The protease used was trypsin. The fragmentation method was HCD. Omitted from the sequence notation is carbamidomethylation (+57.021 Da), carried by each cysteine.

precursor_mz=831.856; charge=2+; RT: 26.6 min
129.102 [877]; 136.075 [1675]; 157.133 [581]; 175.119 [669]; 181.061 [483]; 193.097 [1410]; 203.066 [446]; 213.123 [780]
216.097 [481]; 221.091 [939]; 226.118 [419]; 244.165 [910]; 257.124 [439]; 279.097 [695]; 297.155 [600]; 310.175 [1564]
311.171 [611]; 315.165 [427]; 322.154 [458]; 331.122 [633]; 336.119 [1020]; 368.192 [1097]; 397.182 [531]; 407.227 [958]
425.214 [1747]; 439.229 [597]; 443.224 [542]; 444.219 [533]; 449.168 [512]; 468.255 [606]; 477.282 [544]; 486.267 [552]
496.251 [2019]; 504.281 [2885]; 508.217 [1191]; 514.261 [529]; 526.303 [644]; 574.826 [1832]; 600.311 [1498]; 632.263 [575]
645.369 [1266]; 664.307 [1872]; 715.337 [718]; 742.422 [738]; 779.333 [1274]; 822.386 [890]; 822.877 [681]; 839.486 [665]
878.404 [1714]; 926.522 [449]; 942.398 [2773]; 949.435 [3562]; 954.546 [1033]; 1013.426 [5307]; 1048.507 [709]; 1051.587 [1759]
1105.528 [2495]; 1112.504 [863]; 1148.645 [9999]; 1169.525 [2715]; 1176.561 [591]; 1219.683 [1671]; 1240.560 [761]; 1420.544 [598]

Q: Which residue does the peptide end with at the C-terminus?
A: That is arginine (R).

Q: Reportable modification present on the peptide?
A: Yes, namely oxidation on M15.

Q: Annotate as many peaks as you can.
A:
ion	m/z
imm. Y	136.075
y1	175.119
a2	193.097
internal-SAG	216.097
b2	221.091
internal-SAGV	315.165
y2	322.154
internal-DSAG	331.122
b3	336.119
y4-CH4SO	444.219
y4	508.217
y6-CH4SO	600.311
b7-H2O	632.263
y6	664.307
y7-CH4SO	715.337
y7	779.333
y8-CH4SO	878.404
y8	942.398
y9-CH4SO	949.435
y9	1013.426
y10-CH4SO	1048.507
y11-CH4SO	1105.528
y10	1112.504
y11	1169.525
y12-CH4SO	1176.561
y12	1240.560

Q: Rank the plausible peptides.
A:
1. GYDSAGVAYDGVGEM(+15.99)R	99%

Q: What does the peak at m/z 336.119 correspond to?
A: The peak at m/z 336.119 is b3: the first 3 residues (GYD), charge 1+.

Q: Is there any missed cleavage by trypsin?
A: Zero missed sites.

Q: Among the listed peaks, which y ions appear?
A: y1, y2, y4, y6, y7, y8, y9, y10, y11 and y12.